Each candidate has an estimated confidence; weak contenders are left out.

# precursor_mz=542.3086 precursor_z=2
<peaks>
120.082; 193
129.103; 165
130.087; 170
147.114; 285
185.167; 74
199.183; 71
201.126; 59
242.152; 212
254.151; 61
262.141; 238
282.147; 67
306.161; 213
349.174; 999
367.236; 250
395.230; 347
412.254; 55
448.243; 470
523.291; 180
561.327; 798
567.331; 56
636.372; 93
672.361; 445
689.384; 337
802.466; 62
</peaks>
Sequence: [-18.0106]-EGLLQLVSDK (confidence 75%)
Precursor neutral mass: 1082.603 Da
Interpreted peaks:
ion	m/z
y3	349.174
y5	561.327
y4	448.243
y6-NH3	672.361
b4	395.230
y6	689.384
y1	147.114
a4	367.236
y2	262.141
int(LQ)	242.152
b5	523.291
y1-NH3	130.087
y1-H2O	129.103
b6	636.372
b3	282.147
y7	802.466
a3	254.151

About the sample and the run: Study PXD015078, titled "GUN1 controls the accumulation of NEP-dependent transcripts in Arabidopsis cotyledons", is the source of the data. organism=Arabidopsis thaliana. Experimental condition: strain: Col-0; genotype: wild type; material: seedlings (cotyledons); treatment: lincomycin; time: 6 days after sowing; extract: soluble protein fraction. Enzymatic digestion was performed using trypsin. MS/MS acquired on Q Exactive.